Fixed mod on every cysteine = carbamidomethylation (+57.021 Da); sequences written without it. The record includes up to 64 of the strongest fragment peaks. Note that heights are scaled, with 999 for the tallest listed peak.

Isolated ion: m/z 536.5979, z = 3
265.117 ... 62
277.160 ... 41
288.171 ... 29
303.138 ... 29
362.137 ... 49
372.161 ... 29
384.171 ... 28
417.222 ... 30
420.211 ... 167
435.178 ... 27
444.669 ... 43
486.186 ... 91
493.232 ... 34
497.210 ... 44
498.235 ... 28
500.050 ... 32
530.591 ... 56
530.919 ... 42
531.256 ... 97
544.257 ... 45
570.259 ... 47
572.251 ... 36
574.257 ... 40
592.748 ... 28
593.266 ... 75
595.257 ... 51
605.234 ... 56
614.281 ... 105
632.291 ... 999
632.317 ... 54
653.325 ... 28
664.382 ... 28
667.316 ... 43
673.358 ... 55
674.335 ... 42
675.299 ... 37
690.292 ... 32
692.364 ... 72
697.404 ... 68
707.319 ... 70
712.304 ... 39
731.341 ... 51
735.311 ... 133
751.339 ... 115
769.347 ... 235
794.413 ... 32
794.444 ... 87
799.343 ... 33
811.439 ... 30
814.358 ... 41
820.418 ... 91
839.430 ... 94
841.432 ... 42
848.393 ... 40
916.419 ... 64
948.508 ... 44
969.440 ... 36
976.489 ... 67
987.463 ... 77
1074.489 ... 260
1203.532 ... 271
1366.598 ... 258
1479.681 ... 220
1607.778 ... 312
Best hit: KLYESAFHPDSGEK (prob. 99%)
Mass error: +5.7 ppm; Intensity explained: 66%; Backbone bonds with an ion: 10 of 13; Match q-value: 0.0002; Precursor neutral mass: 1606.772 Da
Assignments: y6 632.291, precursor 1607.778, y11 1203.532, y10 1074.489, y12 1366.598, y7 769.347, y13 1479.681, y4 420.211, y7-H2O 751.339, y6-H2O 614.281, b7 839.430, int PDSGE 486.186, y9 987.463, y11-H2O^2+ 593.266, b6 692.364, b8 976.489, y8 916.419, precursor-H2O^3+ 530.591, b13^2+ 731.341, precursor-NH3^3+ 530.919, y9-H2O 969.440, int LYES 493.232, a7 811.439

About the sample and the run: The digest was prepared with trypsin. Instrument of acquisition: timsTOF Pro.